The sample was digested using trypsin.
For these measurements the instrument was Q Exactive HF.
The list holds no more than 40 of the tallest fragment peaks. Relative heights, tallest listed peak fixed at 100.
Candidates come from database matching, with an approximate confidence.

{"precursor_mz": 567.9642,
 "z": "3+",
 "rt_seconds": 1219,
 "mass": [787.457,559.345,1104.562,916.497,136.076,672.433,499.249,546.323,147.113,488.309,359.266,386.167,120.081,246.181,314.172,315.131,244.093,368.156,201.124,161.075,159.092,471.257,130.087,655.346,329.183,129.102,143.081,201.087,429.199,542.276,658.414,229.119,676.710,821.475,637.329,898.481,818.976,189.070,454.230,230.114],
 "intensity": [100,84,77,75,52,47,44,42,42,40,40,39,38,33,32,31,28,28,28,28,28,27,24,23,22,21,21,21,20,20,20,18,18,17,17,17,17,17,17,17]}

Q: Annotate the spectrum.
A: 787.457 y7+; 559.345 y5+; 1104.562 y10+; 916.497 y8+; 672.433 y6+; 499.249 b6+; 147.113 y1+; 488.309 y4+; 359.266 y3+; 386.167 b5+; 246.181 y2+; 314.172 internal LAE; 315.131 internal AGAD; 244.093 internal GAD; 368.156 b5-H2O+; 201.124 internal DI-CO; 161.075 internal GM-CO; 471.257 a6+; 130.087 y1-NH3+; 655.346 b8+; 129.102 y1-H2O+; 143.081 b2+; 201.087 internal AE; 429.199 internal EDLA; 229.119 internal DI; 637.329 b8-H2O+; 898.481 y8-H2O+; 189.070 internal GM

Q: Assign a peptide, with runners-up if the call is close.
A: AAGADIVGMEDLAELVK, confident, 98%